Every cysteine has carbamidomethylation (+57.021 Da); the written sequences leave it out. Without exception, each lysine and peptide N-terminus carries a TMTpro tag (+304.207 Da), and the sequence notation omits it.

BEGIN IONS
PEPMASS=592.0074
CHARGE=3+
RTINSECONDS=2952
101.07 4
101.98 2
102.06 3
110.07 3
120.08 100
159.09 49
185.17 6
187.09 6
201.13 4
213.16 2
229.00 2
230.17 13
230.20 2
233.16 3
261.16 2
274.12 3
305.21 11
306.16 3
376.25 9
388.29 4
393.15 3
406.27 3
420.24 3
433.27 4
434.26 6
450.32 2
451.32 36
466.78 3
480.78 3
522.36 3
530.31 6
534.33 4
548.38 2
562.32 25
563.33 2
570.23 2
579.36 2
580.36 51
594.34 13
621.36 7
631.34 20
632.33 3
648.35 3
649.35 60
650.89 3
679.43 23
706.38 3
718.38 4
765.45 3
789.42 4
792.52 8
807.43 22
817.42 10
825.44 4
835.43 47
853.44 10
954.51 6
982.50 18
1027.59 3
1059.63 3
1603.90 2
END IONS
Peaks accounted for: 451.32 is y(1), 580.36 is y(2), 679.43 is y(3), 792.52 is y(4), 563.33 is y(6)++, 376.25 is b(1), 433.27 is b(2), 562.32 is b(3), 649.35 is b(4), 835.43 is b(5), 982.50 is b(6), 631.34 is b(4)-H2O, 817.42 is b(5)-H2O, 534.33 is a(3), 621.36 is a(4), 807.43 is a(5), 954.51 is a(6), 185.17 is int(LV-CO), 213.16 is int(LV), 233.16 is int(FL-CO), 261.16 is int(FL), 274.12 is int(SW), 102.06 is imm(E), 120.08 is imm(F), 159.09 is imm(W), 305.21 is cleaved tag
Peptide matches:
- AGESWFLVEK 99%
Theoretical neutral mass: 1772.9958 Da
Precursor error: +2.6 ppm
Bonds covered: 9 of 9
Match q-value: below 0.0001
Protein match: Ubiquitin carboxyl-terminal hydrolase 11 (Usp11, Q99K46)
Location: 47-56
Organism: Mus musculus
Measured neutral mass: 1773.000 Da
Residues the ladder does not order: none

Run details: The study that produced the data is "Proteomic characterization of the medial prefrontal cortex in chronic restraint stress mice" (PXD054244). Organism(s): Mus musculus. The sample: material: medial prefrontal cortex. enzyme=trypsin. Analysis was carried out on Orbitrap Fusion Lumos.